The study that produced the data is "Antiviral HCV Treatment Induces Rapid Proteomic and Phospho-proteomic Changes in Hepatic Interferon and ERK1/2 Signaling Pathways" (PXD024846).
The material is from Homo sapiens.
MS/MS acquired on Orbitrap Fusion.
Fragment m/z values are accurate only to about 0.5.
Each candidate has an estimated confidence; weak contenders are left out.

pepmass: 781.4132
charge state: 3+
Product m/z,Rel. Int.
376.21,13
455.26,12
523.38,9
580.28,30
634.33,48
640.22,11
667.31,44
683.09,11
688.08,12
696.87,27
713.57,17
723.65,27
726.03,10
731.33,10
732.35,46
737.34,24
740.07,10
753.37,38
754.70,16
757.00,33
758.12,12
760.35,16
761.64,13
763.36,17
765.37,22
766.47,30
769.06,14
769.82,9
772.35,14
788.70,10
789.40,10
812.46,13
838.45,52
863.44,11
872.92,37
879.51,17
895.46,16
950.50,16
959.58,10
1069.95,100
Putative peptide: [TMT6plex]-RS[Phospho]PGGGSEANGLALVSGFK[TMT6plex] (confidence 85%) or [TMT6plex]-RSPGGGS[Phospho]EANGLALVSGFK[TMT6plex] (confidence 15%)
The peaks do not settle the modification site.
Mods: a TMT 6/10/11-plex tag on the N-terminus, phosphorylation on S2 and a TMT 6/10/11-plex tag on K19; Calculated mass: 2341.2197 Da; Error: -0.8 ppm; Explained intensity: 43%; Bonds covered: 10 of 18; Precursor neutral mass: 2341.218 Da
Peak identities, taking the likeliest candidate:
mz,ion
838.45,b15++
732.35,b13++
667.31,y4
872.92,b16-H2O++
580.28,y3
766.47,y5
696.87,b12++
879.51,y6
895.46,y17++
950.50,y7
376.21,y1
761.64,y13++
455.26,b2-H3PO4
640.22,b11++
740.07,b14-H3PO4++
523.38,y2